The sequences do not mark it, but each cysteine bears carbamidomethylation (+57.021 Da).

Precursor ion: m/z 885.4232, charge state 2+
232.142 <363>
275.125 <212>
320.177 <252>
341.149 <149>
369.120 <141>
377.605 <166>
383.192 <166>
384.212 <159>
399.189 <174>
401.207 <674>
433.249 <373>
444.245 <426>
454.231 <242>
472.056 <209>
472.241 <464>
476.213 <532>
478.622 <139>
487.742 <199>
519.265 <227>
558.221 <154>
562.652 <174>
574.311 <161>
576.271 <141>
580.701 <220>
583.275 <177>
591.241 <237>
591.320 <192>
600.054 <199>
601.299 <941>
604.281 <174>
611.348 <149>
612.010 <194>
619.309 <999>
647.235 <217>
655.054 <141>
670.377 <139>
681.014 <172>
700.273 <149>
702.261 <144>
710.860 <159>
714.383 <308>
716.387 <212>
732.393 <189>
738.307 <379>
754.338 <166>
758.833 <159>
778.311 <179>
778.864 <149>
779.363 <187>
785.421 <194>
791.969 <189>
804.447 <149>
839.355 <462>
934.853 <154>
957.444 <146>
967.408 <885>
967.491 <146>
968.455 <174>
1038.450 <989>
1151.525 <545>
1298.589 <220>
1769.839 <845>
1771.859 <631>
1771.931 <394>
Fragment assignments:
y2 +GR: 232.142
y4 +EN[+0.9840]: 476.213
y5 +D: 591.241
y6 +F: 738.307
y7 +T: 839.355
y8 +Q: 967.408
y9 +A: 1038.450
y10 +L: 1151.525
y10^2+: 576.271
y11 +F: 1298.589
b4: 401.207
b5 +A: 472.241
b6 +F: 619.309
b7 +L: 732.393
b4-H2O: 383.192
b5-H2O: 454.231
b6-H2O: 601.299
b7-H2O: 714.383
b8-H2O: 785.421
a5: 444.245
prec: 1769.839
Interpretation: TIADAFLAQTFDEN[+0.9840]GR
Match confidence: high, 98%
Modified residues: deamidation on N14
Formula: C77H116N20O28
Calculated monoisotopic mass: 1768.8268 Da
Precursor mass error: +2.9 ppm
Explained intensity: 55%
Cleavages seen: 10 of 15
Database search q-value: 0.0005
Protein: D-erythrulose-4-phosphate isomerase (eryI, Q9ZB26)
Location: 118-133
Observed mass: 1768.832 Da
Order not shown by the fragments: T1-D4, E13-N14, G15-R16

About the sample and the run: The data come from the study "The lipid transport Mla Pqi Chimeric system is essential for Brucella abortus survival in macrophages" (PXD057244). Organism of origin: Brucella abortus. Sample details: material: cell lysate; extract: Strep-tag affinity pull-down of MpcA (MagStrep XT beads). The proteins had been digested by trypsin. Note that the instrument was timsTOF Pro.